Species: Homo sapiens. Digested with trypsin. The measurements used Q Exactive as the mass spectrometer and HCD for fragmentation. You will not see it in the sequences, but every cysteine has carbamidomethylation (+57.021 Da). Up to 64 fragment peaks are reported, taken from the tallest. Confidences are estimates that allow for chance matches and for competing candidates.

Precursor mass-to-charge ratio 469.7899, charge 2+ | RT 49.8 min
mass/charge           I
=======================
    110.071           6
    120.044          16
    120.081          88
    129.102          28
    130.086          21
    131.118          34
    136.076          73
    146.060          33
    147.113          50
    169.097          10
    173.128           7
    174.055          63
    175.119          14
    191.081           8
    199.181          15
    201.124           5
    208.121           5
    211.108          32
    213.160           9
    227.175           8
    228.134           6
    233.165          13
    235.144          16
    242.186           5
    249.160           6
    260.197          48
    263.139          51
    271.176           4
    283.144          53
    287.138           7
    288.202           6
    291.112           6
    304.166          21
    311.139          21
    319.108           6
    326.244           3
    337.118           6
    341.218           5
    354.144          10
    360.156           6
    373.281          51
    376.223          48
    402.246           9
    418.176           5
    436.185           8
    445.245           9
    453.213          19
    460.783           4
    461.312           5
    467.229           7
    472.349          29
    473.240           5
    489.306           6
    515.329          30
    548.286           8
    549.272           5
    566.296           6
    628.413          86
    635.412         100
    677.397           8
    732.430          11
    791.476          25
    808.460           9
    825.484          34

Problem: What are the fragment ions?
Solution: 147.113 y1+, 260.197 y2+, 373.281 y3+, 472.349 y4+, 635.412 y5+, 825.484 y6+, 304.166 b2+, 467.229 b3+, 566.296 b4+, 129.102 y1-H2O+, 130.086 y1-NH3+, 242.186 y2-H2O+, 808.460 y6-NH3+, 548.286 b4-H2O+, 460.783 precursor-H2O++, 326.244 int VLL, 376.223 int YVL, 453.213 int W[Trp->Kynurenin]YV, 489.306 int YVLL, 136.076 imm(Y)

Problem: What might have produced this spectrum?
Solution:
- LW[Trp->Kynurenin]YVLLK - 0.90

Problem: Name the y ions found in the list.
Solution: y1, y2, y3, y4, y5 and y6.